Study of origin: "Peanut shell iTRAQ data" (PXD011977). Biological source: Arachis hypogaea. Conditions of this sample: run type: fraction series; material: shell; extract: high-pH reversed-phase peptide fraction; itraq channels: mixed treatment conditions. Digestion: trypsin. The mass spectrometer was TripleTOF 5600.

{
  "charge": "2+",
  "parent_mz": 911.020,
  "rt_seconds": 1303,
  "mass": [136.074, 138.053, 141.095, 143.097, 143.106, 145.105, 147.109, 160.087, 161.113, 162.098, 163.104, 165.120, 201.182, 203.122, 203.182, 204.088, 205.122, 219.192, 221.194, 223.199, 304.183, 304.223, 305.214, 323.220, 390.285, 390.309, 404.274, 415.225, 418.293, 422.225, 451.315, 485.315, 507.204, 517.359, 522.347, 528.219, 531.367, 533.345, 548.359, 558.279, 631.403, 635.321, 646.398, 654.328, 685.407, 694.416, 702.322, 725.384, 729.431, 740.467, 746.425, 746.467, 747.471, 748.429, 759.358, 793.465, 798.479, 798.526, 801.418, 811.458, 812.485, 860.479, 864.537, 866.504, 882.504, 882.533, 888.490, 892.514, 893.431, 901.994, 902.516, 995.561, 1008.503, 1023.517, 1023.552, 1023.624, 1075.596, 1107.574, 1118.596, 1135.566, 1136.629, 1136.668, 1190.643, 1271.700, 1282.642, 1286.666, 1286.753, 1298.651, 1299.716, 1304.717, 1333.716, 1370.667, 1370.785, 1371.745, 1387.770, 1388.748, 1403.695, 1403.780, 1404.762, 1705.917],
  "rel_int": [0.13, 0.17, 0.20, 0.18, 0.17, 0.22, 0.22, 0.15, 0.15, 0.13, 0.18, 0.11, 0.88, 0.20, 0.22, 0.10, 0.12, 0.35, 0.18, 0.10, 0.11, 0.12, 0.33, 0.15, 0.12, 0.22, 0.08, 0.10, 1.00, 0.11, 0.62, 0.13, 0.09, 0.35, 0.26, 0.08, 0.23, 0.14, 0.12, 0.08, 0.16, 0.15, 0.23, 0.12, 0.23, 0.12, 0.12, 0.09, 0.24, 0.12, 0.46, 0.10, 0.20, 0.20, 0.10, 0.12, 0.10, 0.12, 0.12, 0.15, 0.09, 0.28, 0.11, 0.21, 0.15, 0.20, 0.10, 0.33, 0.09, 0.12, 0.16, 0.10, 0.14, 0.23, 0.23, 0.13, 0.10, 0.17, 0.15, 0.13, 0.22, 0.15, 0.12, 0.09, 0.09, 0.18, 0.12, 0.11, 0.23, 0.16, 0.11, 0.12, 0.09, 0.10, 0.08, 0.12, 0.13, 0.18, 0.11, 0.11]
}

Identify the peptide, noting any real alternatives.
(itraq8)-IVNDNYLYAK(itraq8)
Assignment confidence: 0.99

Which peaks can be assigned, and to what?
136.074: imm(Y) | 390.309: a(1) | 418.293: b(1) | 451.315: y(1) | 517.359: b(2) | 522.347: y(2) | 631.403: b(3) | 685.407: y(3) | 746.425: b(4) | 860.479: b(5) | 901.994: p-H2O++ | 902.516: p-NH3++ | 1023.552: b(6) | 1075.596: y(6) | 1118.596: b(7)-H2O | 1136.629: b(7) | 1190.643: y(7) | 1282.642: b(8)-NH3 | 1286.666: y(8)-H2O

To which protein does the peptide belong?
Nucleolar protein 56 (Ahy_B05g075329, A0A444Z111), residues 224 to 233 (not unique: other genes encoding it, 2).

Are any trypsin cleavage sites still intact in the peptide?
Zero.